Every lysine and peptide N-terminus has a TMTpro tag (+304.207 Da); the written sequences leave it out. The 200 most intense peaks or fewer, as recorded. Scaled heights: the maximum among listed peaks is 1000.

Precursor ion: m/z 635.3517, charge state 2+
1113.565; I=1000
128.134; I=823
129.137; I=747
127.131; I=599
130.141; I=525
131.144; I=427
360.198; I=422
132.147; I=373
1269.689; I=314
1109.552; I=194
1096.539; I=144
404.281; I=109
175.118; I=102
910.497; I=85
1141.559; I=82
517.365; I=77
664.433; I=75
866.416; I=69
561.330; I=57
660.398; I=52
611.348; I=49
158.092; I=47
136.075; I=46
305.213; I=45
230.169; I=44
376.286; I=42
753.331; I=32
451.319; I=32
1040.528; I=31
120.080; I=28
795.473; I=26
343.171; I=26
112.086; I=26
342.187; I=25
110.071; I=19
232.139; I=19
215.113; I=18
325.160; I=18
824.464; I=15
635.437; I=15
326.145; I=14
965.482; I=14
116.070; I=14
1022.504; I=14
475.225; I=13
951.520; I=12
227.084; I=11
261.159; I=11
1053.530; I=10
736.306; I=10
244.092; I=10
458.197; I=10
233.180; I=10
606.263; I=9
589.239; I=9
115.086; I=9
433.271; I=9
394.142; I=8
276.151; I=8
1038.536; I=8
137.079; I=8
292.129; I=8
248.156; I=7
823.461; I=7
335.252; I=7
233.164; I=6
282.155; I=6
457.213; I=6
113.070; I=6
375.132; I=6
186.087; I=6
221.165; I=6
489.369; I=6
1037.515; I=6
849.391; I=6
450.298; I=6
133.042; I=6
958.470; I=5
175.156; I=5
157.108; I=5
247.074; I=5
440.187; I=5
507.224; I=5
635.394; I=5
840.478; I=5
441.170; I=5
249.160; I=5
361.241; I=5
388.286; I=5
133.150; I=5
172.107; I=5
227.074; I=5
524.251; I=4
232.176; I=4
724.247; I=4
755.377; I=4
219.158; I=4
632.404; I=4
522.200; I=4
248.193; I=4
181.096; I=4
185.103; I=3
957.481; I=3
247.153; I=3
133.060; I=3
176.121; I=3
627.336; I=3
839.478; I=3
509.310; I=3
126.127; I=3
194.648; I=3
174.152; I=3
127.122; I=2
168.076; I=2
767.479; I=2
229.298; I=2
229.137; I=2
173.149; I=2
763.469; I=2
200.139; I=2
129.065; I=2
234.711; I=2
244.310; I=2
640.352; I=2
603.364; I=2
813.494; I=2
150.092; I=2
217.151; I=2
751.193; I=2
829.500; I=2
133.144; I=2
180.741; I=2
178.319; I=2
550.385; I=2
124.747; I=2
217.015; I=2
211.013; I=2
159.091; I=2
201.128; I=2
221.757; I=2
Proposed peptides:
1) VIFMDQGR: firm
Calculated monoisotopic mass: 1268.6872 Da; Explained intensity: 70%; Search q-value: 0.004
Peak labels: immonium R-NH3 = 112.086; immonium F = 120.080; reporter ion = 126.127; reporter ion = 127.122; reporter ion = 127.131; reporter ion = 128.134; reporter ion = 129.137; reporter ion = 130.141; reporter ion = 131.144; reporter ion = 132.147; reporter ion = 133.144; reporter ion = 133.150; y1-H2O = 157.108; y1-NH3 = 158.092; y1 = 175.118; y1 iso1 = 176.121; y2-NH3 = 215.113; y2 = 232.139; whole tag = 305.213; y3-H2O = 342.187; y3-NH3 = 343.171; y3 = 360.198; int MDQ = 375.132; a1 = 376.286; int FMD = 394.142; b1 = 404.281; y4-H2O = 457.213; y4-NH3 = 458.197; y4 = 475.225; a2 = 489.369; int IFMD = 507.224; b2 = 517.365; int FMDQ = 522.200; y5-NH3 = 589.239; y5 = 606.263; b3 = 664.433; y6-NH3 = 736.306; y6 = 753.331; a4 = 767.479; b4 = 795.473; y7-NH3 = 849.391; y7 = 866.416; b5 = 910.497; precursor = 1269.689

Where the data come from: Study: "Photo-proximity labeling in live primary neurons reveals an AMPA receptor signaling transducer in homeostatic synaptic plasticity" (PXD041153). The sample: organism: Rattus norvegicus; material: primary neurons. Digestion: trypsin. Measured on Orbitrap Exploris 480. Multiply charged fragments may be listed at their singly charged m/z, since the data were charge-deconvoluted.